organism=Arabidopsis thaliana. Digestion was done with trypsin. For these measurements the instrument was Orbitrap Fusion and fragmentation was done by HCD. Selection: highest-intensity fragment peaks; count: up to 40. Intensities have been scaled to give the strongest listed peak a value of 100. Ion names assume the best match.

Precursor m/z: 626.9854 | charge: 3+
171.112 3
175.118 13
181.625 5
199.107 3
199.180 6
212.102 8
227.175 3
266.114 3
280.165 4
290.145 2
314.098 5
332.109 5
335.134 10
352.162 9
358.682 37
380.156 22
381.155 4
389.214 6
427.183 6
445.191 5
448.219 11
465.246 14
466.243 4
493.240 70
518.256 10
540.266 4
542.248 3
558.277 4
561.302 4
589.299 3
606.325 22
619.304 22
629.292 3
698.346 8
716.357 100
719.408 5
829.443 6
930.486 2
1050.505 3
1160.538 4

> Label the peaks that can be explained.
171.11 -> internal PT-CO, 175.12 -> y1, 199.11 -> internal PT, 199.18 -> internal IL-CO, 212.10 -> internal PN, 227.18 -> internal IL, 266.11 -> b3, 290.15 -> y2, 314.10 -> internal DDT-H2O, 332.11 -> internal DDT, 352.16 -> a4, 358.68 -> y6²⁺, 380.16 -> b4, 389.21 -> y3, 445.19 -> internal LDDT, 465.25 -> a5, 493.24 -> b5, 518.26 -> y4, 542.25 -> internal PTEVD, 589.30 -> b6-NH3, 606.33 -> b6, 619.30 -> y5, 698.35 -> y6-H2O, 716.36 -> y6, 719.41 -> b7, 829.44 -> y7, 930.49 -> y8, 1050.51 -> b10, 1160.54 -> y10

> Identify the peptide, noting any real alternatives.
{"(-17.03)-QGPNILLDDTLPTEVDR": "almost certain, 99%"}

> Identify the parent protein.
110 kDa U5 small nuclear ribonucleoprotein component CLO (CLO, Q9LNC5), residues 754 to 770; it is shared, with other genes numbering 4.

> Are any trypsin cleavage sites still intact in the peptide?
None were missed.